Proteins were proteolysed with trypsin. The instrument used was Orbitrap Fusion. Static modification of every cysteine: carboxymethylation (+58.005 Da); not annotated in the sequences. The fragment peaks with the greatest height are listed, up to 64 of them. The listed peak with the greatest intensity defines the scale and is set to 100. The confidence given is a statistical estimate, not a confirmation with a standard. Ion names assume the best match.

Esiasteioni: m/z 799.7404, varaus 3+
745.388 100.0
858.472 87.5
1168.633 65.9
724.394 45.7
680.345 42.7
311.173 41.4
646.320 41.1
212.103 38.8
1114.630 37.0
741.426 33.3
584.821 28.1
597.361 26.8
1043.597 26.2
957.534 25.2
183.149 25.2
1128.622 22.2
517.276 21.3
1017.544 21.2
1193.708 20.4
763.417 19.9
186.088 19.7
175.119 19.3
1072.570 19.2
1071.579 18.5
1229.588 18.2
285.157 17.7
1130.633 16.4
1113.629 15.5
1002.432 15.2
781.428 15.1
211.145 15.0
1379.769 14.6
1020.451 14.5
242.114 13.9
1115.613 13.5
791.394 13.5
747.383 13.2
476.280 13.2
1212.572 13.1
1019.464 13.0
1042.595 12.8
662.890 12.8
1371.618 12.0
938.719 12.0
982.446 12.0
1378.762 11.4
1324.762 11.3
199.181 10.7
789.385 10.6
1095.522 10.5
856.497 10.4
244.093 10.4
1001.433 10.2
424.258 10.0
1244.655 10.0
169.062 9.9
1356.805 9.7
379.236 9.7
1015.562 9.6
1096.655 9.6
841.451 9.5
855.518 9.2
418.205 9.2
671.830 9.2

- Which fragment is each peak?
  175.119 is y1, 418.205 is y3, 517.276 is y4, 646.320 is y5, 745.388 is y6, 858.472 is y7, 957.534 is y8, 1071.579 is y9, 1168.633 is y10, 584.821 is y10 2+, 1378.762 is y12, 186.088 is b2, 285.157 is b3, 1229.588 is b11, 841.451 is y7-NH3, 169.062 is b2-NH3, 1001.433 is b9-H2O, 1002.432 is b9-NH3, 1212.572 is b11-NH3, 183.149 is internal-PL-CO, 211.145 is internal-PL, 212.103 is internal-PN, 244.093 is internal-DQ, 311.173 is internal-PNV, 424.258 is internal-LPNV, 1379.769 is y12 M+1

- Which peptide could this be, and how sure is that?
  GQVFDQNETPLPNVIVEVQDR
Estimated confidence: secure

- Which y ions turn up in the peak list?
  y1, y3, y4, y5, y6, y7, y8, y9, y10 and y12.

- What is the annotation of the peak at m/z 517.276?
  Ion: y4. m/z: 517.276. Corresponds to the last 4 residues (VQDR), charge 1+.

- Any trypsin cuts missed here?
  No.